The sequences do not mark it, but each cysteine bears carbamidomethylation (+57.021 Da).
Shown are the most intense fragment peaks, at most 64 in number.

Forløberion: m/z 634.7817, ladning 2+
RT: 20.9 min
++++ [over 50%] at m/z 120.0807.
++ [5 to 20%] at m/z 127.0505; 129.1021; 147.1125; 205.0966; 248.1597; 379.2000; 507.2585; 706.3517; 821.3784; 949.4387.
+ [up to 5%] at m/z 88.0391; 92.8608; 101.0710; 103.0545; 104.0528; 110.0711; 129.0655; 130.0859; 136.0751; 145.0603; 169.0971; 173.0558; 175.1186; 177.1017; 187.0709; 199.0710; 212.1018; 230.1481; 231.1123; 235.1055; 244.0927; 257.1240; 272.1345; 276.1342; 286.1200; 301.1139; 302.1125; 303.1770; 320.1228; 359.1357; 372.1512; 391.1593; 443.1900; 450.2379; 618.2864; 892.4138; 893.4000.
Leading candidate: GDFGADAQGAMTK, 99%
Formula: C52H81N15O20S | Theoretical neutral mass: 1267.5503 Da | Bonds covered: 10 of 12 | Order not fixed by the main ion series: G1-D2, A7-Q8
Marked peaks: 88.0391 imm D | 101.0710 imm Q | 104.0528 imm M | 120.0807 imm F | 129.0655 int(GA) | 129.1021 y1-H2O | 130.0859 y1-NH3 | 145.0603 a2 | 147.1125 y1 | 173.0558 b2 | 177.1017 int(FG-CO) | 187.0709 int(AD) | 205.0966 int(FG) | 230.1481 y2-H2O | 244.0927 int(GAD) | 248.1597 y2 | 257.1240 int(AQG) | 276.1342 int(FGA) | 302.1125 b3-H2O | 320.1228 b3 | 359.1357 b4-H2O | 372.1512 int(DAQG) | 379.2000 y3 | 391.1593 int(DFGA) | 450.2379 y4 | 507.2585 y5 | 618.2864 y6-NH3 | 706.3517 y7 | 821.3784 y8 | 892.4138 y9 | 949.4387 y10

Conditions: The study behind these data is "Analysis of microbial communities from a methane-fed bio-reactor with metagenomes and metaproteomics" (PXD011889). Sample conditions: organism: bioreactor microbial community (Methylocystis, Pseudoxanthomonas, Meiothermus); treatment: methane with selenate as electron acceptor. Proteins were proteolysed with trypsin. Recorded with HCD fragmentation (instrument: Q Exactive Plus).